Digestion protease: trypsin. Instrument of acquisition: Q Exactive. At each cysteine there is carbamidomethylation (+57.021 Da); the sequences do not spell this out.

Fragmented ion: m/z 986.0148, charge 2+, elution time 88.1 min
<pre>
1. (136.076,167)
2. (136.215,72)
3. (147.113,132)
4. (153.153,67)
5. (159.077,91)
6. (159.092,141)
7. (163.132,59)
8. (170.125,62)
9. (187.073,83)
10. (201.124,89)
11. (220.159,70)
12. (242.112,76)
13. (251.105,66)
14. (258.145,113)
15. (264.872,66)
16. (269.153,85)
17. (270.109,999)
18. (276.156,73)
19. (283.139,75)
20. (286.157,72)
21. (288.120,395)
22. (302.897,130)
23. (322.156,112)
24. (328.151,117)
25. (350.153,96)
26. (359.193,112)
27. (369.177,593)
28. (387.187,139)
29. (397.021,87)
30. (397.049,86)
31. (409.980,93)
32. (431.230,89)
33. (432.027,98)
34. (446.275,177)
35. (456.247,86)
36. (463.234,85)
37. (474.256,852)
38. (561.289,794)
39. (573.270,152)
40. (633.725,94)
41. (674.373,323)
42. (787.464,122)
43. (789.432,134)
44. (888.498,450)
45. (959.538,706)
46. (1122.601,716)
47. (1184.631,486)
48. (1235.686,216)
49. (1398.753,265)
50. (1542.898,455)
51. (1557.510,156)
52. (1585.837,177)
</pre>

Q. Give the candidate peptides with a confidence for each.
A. DATVWYLYATLLSPTEK
Reliability: 0.99

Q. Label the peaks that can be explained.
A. [(147.113, "y1"), (276.156, "y2"), (474.256, "y4"), (561.289, "y5"), (674.373, "y6"), (787.464, "y7"), (888.498, "y8"), (959.538, "y9"), (1122.601, "y10"), (1235.686, "y11"), (1398.753, "y12"), (187.073, "b2"), (288.120, "b3"), (387.187, "b4"), (573.270, "b5"), (258.145, "y2-H2O"), (359.193, "y3-H2O"), (456.247, "y4-H2O"), (270.109, "b3-H2O"), (369.177, "b4-H2O"), (159.077, "a2"), (201.124, "int. TV"), (286.157, "int. VW"), (322.156, "int. WY-CO"), (328.151, "int. PTE"), (350.153, "int. WY"), (463.234, "int. WYL"), (136.076, "imm(Y)"), (159.092, "imm(W)")]